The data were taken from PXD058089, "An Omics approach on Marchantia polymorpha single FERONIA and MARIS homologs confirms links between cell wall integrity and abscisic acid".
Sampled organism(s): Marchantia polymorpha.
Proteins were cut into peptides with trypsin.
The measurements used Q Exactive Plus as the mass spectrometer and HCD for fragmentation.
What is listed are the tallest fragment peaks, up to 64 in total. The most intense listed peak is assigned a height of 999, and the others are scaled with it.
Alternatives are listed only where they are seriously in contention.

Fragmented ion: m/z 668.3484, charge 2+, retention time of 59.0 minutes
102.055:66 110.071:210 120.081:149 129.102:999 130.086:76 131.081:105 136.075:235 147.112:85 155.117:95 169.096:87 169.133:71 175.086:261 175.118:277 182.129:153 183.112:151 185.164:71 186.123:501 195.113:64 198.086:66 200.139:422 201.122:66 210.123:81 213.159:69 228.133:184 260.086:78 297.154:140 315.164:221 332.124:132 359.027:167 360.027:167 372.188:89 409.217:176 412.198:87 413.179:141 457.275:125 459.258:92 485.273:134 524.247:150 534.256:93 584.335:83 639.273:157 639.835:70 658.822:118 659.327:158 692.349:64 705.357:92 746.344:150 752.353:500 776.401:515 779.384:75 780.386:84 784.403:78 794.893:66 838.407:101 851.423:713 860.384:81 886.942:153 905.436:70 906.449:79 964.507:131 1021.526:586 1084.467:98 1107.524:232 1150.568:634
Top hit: GKEGIVLDDSFR (confidence 99%)
Theoretical neutral mass: 1334.6830 Da
Bond coverage: 10 of 11
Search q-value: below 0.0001
Neutral mass: 1334.682 Da
Order not shown by the fragments: S10-F11
Assignments:
102.055 66 E immonium
110.071 210 none
120.081 149 F immonium
129.102 999 none
130.086 76 none
131.081 105 none
136.075 235 none
147.112 85 none
155.117 95 none
169.096 87 b2-NH3
169.133 71 none
175.086 261 none
175.118 277 y1
182.129 153 none
183.112 151 none
185.164 71 internal-IV-CO
186.123 501 b2
195.113 64 none
198.086 66 none
200.139 422 none
201.122 66 none
210.123 81 none
213.159 69 internal-IV
228.133 184 none
260.086 78 none
297.154 140 b3-H2O
315.164 221 b3
332.124 132 none
359.027 167 none
360.027 167 none
372.188 89 b4
409.217 176 y3
412.198 87 none
413.179 141 none
457.275 125 a5
459.258 92 none
485.273 134 b5
524.247 150 y4
534.256 93 none
584.335 83 b6
639.273 157 y5
639.835 70 y11++
658.822 118 none
659.327 158 none
692.349 64 none
705.357 92 none
746.344 150 none
752.353 500 y6
776.401 515 none
779.384 75 none
780.386 84 none
784.403 78 none
794.893 66 none
838.407 101 none
851.423 713 y7
860.384 81 none
886.942 153 none
905.436 70 none
906.449 79 none
964.507 131 y8
1021.526 586 y9
1084.467 98 none
1107.524 232 none
1150.568 634 y10